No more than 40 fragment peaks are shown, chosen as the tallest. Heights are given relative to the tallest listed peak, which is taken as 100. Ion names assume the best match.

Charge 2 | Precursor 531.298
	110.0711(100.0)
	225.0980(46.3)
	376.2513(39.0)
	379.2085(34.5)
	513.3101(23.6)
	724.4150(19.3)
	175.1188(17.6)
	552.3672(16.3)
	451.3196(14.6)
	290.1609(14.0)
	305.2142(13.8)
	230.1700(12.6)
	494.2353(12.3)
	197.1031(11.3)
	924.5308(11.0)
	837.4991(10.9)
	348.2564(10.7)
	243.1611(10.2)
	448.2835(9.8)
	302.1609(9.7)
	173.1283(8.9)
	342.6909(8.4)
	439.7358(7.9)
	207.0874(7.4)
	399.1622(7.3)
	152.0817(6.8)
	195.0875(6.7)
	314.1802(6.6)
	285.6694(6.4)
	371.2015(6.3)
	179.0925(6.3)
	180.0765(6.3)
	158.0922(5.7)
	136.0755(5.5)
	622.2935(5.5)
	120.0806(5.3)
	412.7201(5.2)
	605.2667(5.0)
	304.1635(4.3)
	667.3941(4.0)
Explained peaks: 451.3196 y1 | 552.3672 y2 | 667.3941 y3 | 724.4150 y4 | 837.4991 y5 | 924.5308 y6 | 225.0980 b2 | 207.0874 b2-H2O | 197.1031 a2 | 110.0711 immonium H | 305.2142 whole tag
Candidate: HSIGDTK(tmtpro) (confidence 99%)
Bonds covered: 6 of 6; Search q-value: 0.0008; Source protein: Glutaminase kidney isoform, mitochondrial (Gls, D3Z7P3); Order not fixed by the main ion series: none

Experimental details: Material from Mus musculus was analysed. Conditions of this sample: material: chondrocytes; extract: total protein (unenriched); fraction: 04. Proteins were proteolysed with trypsin. Source instrument: Orbitrap Fusion Lumos.